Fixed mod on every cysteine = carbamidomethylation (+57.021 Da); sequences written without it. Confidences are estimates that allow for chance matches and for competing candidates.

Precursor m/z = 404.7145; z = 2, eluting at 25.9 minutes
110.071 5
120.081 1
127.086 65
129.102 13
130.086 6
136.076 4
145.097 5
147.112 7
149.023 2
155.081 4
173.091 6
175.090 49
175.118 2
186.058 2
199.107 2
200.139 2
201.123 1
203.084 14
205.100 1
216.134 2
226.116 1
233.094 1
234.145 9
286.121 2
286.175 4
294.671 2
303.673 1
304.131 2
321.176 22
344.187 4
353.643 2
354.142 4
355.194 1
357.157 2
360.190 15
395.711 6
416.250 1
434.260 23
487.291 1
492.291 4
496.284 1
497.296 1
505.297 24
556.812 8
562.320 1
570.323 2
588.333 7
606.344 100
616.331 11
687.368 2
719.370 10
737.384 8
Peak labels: y6 606.344 | a2 175.090 | y5 505.297 | y4 434.260 | y3 321.176 | y7-H2O 2+ 360.190 | b2 203.084 | y1-H2O 129.102 | y7-H2O 719.370 | y2 234.145 | y7 737.384 | y6-H2O 588.333 | y1 147.112 | parent-H2O 2+ 395.711 | y1-NH3 130.086 | int. TA 173.091 | int. TA-CO 145.097 | int. TAL 286.175 | int. TA-H2O 155.081 | b3 304.131 | y2-H2O 216.134 | b4-H2O 357.157 | b3-H2O 286.121 | y6-H2O 2+ 294.671 | int. MT-CO 205.100 | int. MT 233.094 | int. LS 201.123 | y6 2+ 303.673 | y4-H2O 416.250
Candidates:
- AMTALSSK (0.99)
Modifications: none
Calculated mass: 807.4160 Da
Bonds covered: 7 of 7
Protein match: T-complex protein 1 subunit eta (CCT7, Q99832)
Position in protein: 159-166
Neutral mass: 807.414 Da

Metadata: Source species: Homo sapiens. Tandem mass spectra were obtained by HCD.